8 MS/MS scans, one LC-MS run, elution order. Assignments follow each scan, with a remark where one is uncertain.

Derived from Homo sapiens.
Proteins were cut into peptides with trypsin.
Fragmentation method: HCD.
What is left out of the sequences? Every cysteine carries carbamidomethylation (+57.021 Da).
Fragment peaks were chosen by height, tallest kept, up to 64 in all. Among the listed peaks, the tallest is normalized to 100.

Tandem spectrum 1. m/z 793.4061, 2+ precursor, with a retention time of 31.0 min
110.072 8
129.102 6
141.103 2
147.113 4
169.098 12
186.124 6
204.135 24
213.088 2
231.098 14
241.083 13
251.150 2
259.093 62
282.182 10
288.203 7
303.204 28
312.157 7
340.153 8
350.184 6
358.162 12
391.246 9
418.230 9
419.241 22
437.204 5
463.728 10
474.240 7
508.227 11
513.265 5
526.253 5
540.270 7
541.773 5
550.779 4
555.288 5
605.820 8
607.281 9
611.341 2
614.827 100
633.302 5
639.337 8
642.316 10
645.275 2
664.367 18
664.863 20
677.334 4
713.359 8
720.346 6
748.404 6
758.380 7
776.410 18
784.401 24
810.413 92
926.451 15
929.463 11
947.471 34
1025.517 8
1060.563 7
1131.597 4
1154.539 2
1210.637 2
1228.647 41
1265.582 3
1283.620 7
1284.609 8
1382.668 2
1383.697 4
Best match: EEVPALHPASHDVGK
Confidence in the match: almost certain
Precursor mass error: +5.1 ppm; Intensity explained: 82%; From protein: Protein cordon-bleu (COBL, O75128); Measured neutral mass: 1584.798 Da; Residues whose order the peaks leave open: none
What each peak is:
- 110.072: immonium H
- 129.102: y1-H2O
- 141.103: PA-CO internal
- 147.113: y1
- 169.098: PA internal
- 186.124: y2-H2O
- 204.135: y2
- 231.098: a2
- 241.083: b2-H2O
- 251.150: LH internal
- 259.093: b2
- 282.182: PAL internal
- 303.204: y3
- 340.153: b3-H2O
- 358.162: b3
- 418.230: y4
- 419.241: PALH internal
- 437.204: b4-H2O
- 474.240: y9^2
- 526.253: b5
- 555.288: y5
- 605.820: y12-H2O^2
- 607.281: PASHDV internal
- 611.341: a6
- 614.827: y12^2
- 633.302: b12-H2O^2
- 639.337: b6
- 642.316: y6
- 664.367: y13^2
- 664.863: y13^2+i
- 713.359: y7
- 720.346: b14^2
- 758.380: b7-H2O
- 784.401: parent-H2O^2
- 810.413: y8
- 929.463: y9-H2O
- 947.471: y9
- 1060.563: y10
- 1131.597: y11
- 1210.637: y12-H2O
- 1228.647: y12
- 1382.668: b13

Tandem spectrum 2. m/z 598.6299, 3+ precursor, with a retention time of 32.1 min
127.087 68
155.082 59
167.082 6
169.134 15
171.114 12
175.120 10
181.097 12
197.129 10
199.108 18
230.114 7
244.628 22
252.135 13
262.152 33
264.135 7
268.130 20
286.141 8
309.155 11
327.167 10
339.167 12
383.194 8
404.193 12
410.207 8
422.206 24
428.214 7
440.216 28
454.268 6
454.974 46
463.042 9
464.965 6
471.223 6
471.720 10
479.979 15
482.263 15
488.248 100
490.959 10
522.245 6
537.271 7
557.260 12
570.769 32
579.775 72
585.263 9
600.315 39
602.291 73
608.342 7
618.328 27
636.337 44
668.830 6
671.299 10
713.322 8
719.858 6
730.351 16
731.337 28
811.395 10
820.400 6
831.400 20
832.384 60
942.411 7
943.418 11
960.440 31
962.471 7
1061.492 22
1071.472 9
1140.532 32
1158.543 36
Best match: GPPSTPVPTQTQ(deam)NPESR
Confidence in the match: more likely than not
Competing matches: GPPSTPVPTQ(deam)TQNPESR - less likely
From protein: Protein cordon-bleu (COBL, O75128); Measured neutral mass: 1792.868 Da
What each peak is for the first candidate:
- 127.087: a2
- 155.082: b2
- 169.134: PV-CO internal
- 171.114: TP-CO internal
- 175.120: y1
- 181.097: TP-H2O internal
- 197.129: PV internal
- 199.108: TP internal
- 230.114: TQ internal
- 244.628: y4^2
- 252.135: b3
- 262.152: y2
- 268.130: PST-H2O internal
- 286.141: PST internal
- 309.155: PTQ-H2O internal
- 327.167: PTQ internal
- 339.167: b4
- 383.194: PPST internal
- 422.206: b5-H2O
- 428.214: PTQT internal
- 440.216: b5
- 471.223: y4-NH3
- 471.720: y8-H2O^2
- 482.263: PSTPV internal
- 488.248: y4
- 522.245: y9-H2O^2
- 537.271: b6
- 557.260: PTQTQ(deam) internal
- 570.769: y10-H2O^2
- 579.775: y10^2
- 585.263: y5-NH3
- 602.291: y5
- 608.342: a7
- 618.328: b7-H2O
- 636.337: b7
- 668.830: y12-H2O^2
- 671.299: PTQTQ(deam)N internal
- 713.322: y6-H2O
- 731.337: y6
- 811.395: y15-H2O^2
- 820.400: y15^2
- 832.384: y7
- 943.418: y8-NH3
- 960.440: y8
- 1061.492: y9
- 1140.532: y10-H2O
- 1158.543: y10

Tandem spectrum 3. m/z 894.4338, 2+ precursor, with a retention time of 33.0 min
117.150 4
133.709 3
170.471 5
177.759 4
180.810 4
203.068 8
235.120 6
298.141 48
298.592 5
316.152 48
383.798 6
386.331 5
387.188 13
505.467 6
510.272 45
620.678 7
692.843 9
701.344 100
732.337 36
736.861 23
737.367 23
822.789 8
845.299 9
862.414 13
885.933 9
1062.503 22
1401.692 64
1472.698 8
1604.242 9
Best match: DSLAPLQ(deam)AEHSQPHEK
Confidence in the match: highly likely
Precursor mass error: +2.5 ppm; Intensity explained: 78%; From protein: Protein cordon-bleu (COBL, O75128); Measured neutral mass: 1786.853 Da; Residues whose order the peaks leave open: D1-S2, P5-Q7, A8-E9, H10-Q12, P13-K16
What each peak is:
- 203.068: b2
- 235.120: PH internal
- 298.141: b3-H2O
- 316.152: b3
- 387.188: b4
- 510.272: y4
- 701.344: y12^2
- 736.861: y13^2
- 737.367: y13^2+i
- 862.414: y7
- 885.933: parent-NH3^2
- 1062.503: y9
- 1401.692: y12
- 1472.698: y13

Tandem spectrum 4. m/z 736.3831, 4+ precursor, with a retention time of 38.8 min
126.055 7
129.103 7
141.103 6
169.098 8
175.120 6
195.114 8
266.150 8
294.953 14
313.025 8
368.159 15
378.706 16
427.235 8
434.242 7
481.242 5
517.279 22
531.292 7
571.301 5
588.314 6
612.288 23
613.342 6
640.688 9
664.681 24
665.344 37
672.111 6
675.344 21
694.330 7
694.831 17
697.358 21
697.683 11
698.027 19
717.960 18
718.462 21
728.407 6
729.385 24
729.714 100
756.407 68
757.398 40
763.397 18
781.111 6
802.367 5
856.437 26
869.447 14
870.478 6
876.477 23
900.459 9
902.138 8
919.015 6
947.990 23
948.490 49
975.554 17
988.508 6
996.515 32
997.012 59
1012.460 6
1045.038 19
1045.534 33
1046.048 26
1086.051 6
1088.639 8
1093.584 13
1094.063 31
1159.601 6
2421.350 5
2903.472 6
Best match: APAPPPPQPPPPSPLIPN(deam)RTEDKEENR
Confidence in the match: highly likely
Precursor mass error: +3.4 ppm; Intensity explained: 47%; From protein: Protein cordon-bleu (COBL, O75128); Measured neutral mass: 2941.503 Da; Residues whose order the peaks leave open: A1-P2, A3-P4, P7-Q8, P12-S13, P14-I16, P17-D22, K23-N26
What each peak is:
- 141.103: a2
- 169.098: b2
- 175.120: y1
- 195.114: PP internal
- 266.150: PAP internal
- 434.242: b5
- 517.279: PPPPQ internal
- 531.292: b6
- 571.301: y14^3
- 675.344: y5
- 694.831: y11^2
- 697.358: y18^3
- 729.714: y19^3
- 756.407: b8
- 856.437: y14^2
- 869.447: y23^3
- 948.490: y16^2
- 997.012: y17^2
- 1045.534: y18^2
- 1094.063: y19^2

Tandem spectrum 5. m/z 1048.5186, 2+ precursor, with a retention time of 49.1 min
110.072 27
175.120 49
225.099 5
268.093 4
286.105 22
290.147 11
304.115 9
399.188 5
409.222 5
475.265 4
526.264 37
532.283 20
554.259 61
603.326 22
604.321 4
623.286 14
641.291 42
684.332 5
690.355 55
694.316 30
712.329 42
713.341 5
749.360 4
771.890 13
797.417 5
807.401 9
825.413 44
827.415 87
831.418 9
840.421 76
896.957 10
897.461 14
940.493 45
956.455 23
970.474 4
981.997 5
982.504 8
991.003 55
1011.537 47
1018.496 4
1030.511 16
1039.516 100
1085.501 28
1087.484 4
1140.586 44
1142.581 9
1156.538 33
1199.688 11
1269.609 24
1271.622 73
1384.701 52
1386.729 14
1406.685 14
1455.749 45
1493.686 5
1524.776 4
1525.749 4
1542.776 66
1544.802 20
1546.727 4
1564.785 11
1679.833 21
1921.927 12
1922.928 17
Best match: DTSLHSALMEAIHSAGGKDR
Confidence in the match: almost certain
Precursor mass error: +5.2 ppm; Intensity explained: 93%; From protein: Protein cordon-bleu (COBL, O75128); Measured neutral mass: 2095.023 Da; Residues whose order the peaks leave open: T2-S3, G17-K18
What each peak is:
- 110.072: immonium H
- 175.120: y1
- 225.099: HS internal
- 286.105: b3-H2O
- 290.147: y2
- 304.115: b3
- 399.188: b4-H2O
- 409.222: LHSA internal
- 475.265: y4
- 526.264: a5
- 532.283: y5
- 554.259: b5
- 603.326: y6
- 623.286: b6-H2O
- 641.291: b6
- 684.332: a7
- 690.355: y7
- 694.316: b7-H2O
- 712.329: b7
- 771.890: y15^2
- 797.417: a8
- 807.401: b8-H2O
- 825.413: b8
- 827.415: y8
- 831.418: y16-H2O^2
- 840.421: y16^2
- 896.957: y17^2
- 897.461: y17^2+i
- 940.493: y9
- 956.455: b9
- 981.997: y19-H2O^2
- 982.504: y19-H2O^2+i
- 991.003: y19^2
- 1011.537: y10
- 1039.516: parent-H2O^2
- 1085.501: b10
- 1140.586: y11
- 1156.538: b11
- 1269.609: b12
- 1271.622: y12
- 1384.701: y13
- 1406.685: b13
- 1455.749: y14
- 1524.776: y15-H2O
- 1525.749: y15-NH3
- 1542.776: y15
- 1546.727: b15-H2O
- 1679.833: y16
- 1921.927: b19
- 1922.928: b19+i

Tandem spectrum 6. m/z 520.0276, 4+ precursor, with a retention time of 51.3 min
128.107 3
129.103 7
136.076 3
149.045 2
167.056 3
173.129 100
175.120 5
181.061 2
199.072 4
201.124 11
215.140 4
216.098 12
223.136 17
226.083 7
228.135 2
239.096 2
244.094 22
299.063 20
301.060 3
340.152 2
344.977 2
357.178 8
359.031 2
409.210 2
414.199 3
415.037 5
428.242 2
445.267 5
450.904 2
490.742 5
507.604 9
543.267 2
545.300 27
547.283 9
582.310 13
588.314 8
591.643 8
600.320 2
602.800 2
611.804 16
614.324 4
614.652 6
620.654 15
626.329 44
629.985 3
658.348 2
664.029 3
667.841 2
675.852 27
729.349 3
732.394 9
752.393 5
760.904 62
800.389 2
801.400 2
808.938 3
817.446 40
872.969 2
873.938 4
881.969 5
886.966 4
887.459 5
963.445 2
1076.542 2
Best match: SLNELGIKELYAWDNRR
Confidence in the match: almost certain
Precursor mass error: +2.9 ppm; Intensity explained: 79%; From protein: Protein cordon-bleu (COBL, O75128); Measured neutral mass: 2076.081 Da; Residues whose order the peaks leave open: A12-D14
What each peak is:
- 136.076: immonium Y
- 173.129: a2
- 175.120: y1
- 201.124: b2
- 216.098: NE-CO internal
- 223.136: y3^2
- 226.083: NE-H2O internal
- 228.135: LN internal
- 244.094: NE internal
- 357.178: LNE internal
- 409.210: y6^2
- 414.199: NELG internal
- 445.267: y3
- 450.904: y10^3
- 490.742: y7^2
- 507.604: y12^3
- 543.267: y4-NH3
- 545.300: y13^3
- 547.283: y8^2
- 588.314: y14^3
- 602.800: y9-H2O^2
- 611.804: y9^2
- 626.329: y15^3
- 664.029: y16^3
- 675.852: y10^2
- 729.349: y5-NH3
- 732.394: y11^2
- 752.393: y12-NH3^2
- 760.904: y12^2
- 800.389: y6-NH3
- 808.938: y13-NH3^2
- 817.446: y13^2
- 872.969: y14-H2O^2
- 873.938: b15^2
- 881.969: y14^2
- 963.445: y7-NH3

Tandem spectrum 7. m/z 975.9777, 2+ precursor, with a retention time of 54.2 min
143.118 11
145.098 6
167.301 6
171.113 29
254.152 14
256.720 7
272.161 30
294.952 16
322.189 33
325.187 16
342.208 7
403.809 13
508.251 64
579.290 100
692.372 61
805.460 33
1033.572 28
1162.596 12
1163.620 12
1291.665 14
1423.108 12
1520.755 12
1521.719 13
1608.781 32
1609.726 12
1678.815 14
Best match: AVTASNDEEDLLIAGEFR isolated at M+1
Confidence in the match: more likely than not
Competing matches: AVTASN(deam)DEEDLLIAGEFR - less likely
From protein: Protein cordon-bleu (COBL, O75128); Measured neutral mass: 1949.941 Da (M+1 peak)
What each peak is for the first candidate:
- 143.118: a2
- 171.113: b2
- 254.152: b3-H2O
- 272.161: b3
- 322.189: y2
- 325.187: b4-H2O
- 508.251: y4
- 579.290: y5
- 692.372: y6
- 805.460: y7
- 1033.572: y9
- 1291.665: y11
- 1678.815: y15

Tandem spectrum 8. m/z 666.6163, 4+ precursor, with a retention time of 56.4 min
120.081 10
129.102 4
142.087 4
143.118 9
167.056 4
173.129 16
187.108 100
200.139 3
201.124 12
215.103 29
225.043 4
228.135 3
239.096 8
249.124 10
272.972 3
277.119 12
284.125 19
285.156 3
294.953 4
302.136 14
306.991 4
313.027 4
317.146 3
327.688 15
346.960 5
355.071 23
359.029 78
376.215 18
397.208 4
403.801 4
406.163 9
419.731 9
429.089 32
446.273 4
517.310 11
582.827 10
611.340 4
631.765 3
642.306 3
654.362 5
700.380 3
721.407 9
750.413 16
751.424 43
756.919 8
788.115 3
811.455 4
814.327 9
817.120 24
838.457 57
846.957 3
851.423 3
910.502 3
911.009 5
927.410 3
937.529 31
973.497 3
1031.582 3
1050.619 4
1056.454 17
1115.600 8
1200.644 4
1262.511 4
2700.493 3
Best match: DVSLSTGAIKIDELGNLVSPHATGIR
Confidence in the match: almost certain
Precursor mass error: +2.7 ppm; Intensity explained: 61%; From protein: Protein cordon-bleu (COBL, O75128); Measured neutral mass: 2662.436 Da; Residues whose order the peaks leave open: D1-V2, L4-S5, T6-I9, K10-D12, E13-L14, T23-R26
What each peak is:
- 173.129: SL-CO internal
- 187.108: a2
- 200.139: NL-CO internal
- 201.124: SL internal
- 215.103: b2
- 228.135: NL internal
- 284.125: b3-H2O
- 285.156: LGN internal
- 302.136: b3
- 317.146: STGA internal
- 327.688: y6^2
- 376.215: y7^2
- 397.208: b4-H2O
- 419.731: y8^2
- 446.273: y4
- 517.310: y5
- 582.827: y11^2
- 611.340: y12^2
- 642.306: b7-H2O
- 654.362: y6
- 721.407: y21^3
- 750.413: b15^2
- 751.424: y7
- 788.115: y23^3
- 817.120: y24^3
- 838.457: y8
- 910.502: y17^2
- 911.009: y17^2+i
- 937.529: y9
- 1050.619: y10
- 1200.644: b12